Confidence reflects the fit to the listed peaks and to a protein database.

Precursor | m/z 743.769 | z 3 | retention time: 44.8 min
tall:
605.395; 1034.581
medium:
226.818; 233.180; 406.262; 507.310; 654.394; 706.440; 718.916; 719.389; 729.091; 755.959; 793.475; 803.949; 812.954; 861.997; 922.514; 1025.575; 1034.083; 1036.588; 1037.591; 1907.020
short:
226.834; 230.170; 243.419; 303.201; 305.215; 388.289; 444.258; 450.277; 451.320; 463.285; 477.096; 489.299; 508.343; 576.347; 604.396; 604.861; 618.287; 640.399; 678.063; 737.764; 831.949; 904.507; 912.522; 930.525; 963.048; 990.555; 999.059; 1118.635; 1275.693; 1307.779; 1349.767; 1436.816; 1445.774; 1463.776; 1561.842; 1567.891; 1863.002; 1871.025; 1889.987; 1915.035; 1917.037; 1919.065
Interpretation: [+304.2071]-TTPDK[+304.2071]GVESTPGK[+304.2071] [high]
Modifications: a TMTpro tag on the N-terminus, a TMTpro tag on K5 and a TMTpro tag on K13
Monoisotopic mass: 2228.2834 Da
Bond coverage: 11 of 12
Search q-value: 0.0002
Taxon: Bdellovibrio bacteriovorus
Order taken from the database: P3-D4
Peak annotations: 451.320 (y1); 508.343 (y2); 605.395 (y3); 303.201 (y3(2+)); 706.440 (y4); 793.475 (y5); 922.514 (y6); 755.959 (y9(2+)); 861.997 (y11(2+)); 912.522 (y12(2+)); 406.262 (b1); 507.310 (b2); 719.389 (b4); 576.347 (b5(2+)); 604.861 (b6(2+)); 1307.779 (b7); 654.394 (b7(2+)); 1436.816 (b8); 718.916 (b8(2+)); 812.954 (b10(2+)); 904.507 (y6-18); 489.299 (b2-18); 803.949 (b10-18(2+)); 737.764 (p-18(3+)); 930.525 (internal-PDK[+304.2071]GVE); 305.215 (tag ion)

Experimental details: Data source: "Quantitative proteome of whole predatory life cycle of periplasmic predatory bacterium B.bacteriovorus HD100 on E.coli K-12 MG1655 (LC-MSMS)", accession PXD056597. Biological source: Bdellovibrio bacteriovorus HD100. Protein cleavage by trypsin. The spectra were recorded on Orbitrap Fusion Lumos.